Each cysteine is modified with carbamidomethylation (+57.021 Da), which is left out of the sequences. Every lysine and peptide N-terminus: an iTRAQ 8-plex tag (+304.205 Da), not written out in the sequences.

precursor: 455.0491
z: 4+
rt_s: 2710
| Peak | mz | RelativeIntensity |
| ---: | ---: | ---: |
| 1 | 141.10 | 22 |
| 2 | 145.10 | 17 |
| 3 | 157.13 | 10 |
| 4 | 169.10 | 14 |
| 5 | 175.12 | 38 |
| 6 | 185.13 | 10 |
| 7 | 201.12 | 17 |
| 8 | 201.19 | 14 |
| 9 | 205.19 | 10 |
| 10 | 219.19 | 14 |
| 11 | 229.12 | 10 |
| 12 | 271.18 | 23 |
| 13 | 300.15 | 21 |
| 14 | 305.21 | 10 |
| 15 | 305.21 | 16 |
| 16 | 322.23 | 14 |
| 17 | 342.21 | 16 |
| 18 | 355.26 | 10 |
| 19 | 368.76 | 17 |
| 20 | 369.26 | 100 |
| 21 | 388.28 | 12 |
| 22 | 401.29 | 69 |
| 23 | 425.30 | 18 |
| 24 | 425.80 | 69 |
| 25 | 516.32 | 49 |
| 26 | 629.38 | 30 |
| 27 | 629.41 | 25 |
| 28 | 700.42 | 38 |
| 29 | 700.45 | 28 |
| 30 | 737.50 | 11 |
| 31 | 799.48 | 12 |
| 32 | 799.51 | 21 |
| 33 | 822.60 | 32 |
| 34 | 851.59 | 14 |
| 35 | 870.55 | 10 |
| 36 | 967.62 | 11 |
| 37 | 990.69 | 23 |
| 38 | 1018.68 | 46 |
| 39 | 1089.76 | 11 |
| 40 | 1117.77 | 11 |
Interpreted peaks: internal AL-28 = 157.13, internal PA = 169.10, y1 = 175.12, internal AL = 185.13, y2-17 = 271.18, internal ALD = 300.15, whole tag = 305.21, y6-17(2+) = 342.21, b1(2+) = 369.26, y3 = 401.29, b2(2+) = 425.80, y4 = 516.32, y5 = 629.41, y6 = 700.42, b8-17(2+) = 700.45, b1 = 737.50, y7 = 799.51, a2 = 822.60, y8 = 870.55, a4 = 990.69, b4 = 1018.68, a5 = 1089.76, b5 = 1117.77
Shortlist:
* KLPAVALDLLR 99%
Modified residues: only the fixed ones
Molecular formula: C70[13C]14H149N21[15N]2O20
Calculated monoisotopic mass: 1816.1760 Da
Mass error: -4.8 ppm
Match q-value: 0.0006

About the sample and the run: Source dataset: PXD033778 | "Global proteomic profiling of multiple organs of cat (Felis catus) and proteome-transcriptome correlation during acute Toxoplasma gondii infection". Sample source (organism): Felis catus. The sample: time: 7 days post-infection. Proteins were subjected to digestion with trypsin. Recorded on TripleTOF 5600.